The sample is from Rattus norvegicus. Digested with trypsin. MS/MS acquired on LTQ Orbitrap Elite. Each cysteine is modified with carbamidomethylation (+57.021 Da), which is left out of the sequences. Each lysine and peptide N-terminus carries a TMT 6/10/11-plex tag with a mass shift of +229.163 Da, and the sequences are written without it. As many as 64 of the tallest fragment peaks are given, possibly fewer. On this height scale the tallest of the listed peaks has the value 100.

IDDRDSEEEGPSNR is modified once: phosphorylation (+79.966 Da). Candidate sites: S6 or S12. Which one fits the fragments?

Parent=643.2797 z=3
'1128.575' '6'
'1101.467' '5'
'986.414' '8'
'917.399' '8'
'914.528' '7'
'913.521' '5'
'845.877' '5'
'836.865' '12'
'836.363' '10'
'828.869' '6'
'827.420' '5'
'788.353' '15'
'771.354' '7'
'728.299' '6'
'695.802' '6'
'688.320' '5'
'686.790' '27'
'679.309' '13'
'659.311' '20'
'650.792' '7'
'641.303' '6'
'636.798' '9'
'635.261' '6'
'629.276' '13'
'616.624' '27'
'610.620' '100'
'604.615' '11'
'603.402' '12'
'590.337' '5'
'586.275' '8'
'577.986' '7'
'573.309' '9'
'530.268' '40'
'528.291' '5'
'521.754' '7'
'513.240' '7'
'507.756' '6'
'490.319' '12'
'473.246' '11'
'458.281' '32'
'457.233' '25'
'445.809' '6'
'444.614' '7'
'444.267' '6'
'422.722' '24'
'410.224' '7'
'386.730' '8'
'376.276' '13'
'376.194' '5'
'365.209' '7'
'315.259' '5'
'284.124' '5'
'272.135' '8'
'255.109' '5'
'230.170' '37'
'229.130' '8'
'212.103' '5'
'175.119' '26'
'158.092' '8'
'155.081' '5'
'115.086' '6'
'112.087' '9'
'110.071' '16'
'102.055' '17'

The site is S6, and the peptide is written IDDRDS(+79.97)EEEGPSNR. A modification at S6 accounts for y5 at 530.268, y6 at 659.311 and y7 at 788.353, whereas one at S12 does not.

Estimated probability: 99%
Fragment annotation:
175.119,y1 +R
376.194,y3 +SN
473.246,y4 +P
530.268,y5 +G
659.311,y6 +E
788.353,y7 +E
917.399,y8 +E
458.281,b2 +ID
573.309,b3 +D
365.209,b4 2+ +R
422.722,b5 2+ +D
635.261,b8 2+ +S(+79.97)EE
728.299,b10 2+ +EG
158.092,y1-NH3
272.135,y2-NH3
513.240,y5-NH3
641.303,y6-H2O
986.414,y9-H3PO4
629.276,y11-H3PO4 2+
686.790,y12-H3PO4 2+
457.233,b6-H3PO4 2+
521.754,b7-H3PO4 2+
586.275,b8-H3PO4 2+
650.792,b9-H3PO4 2+
679.309,b10-H3PO4 2+
771.354,b12-H3PO4 2+
315.259,a1
610.620,parent-H3PO4 3+
155.081,internal GP
284.124,internal EGP
102.055,imm(E)
112.087,imm(R-NH3)
230.170,whole tag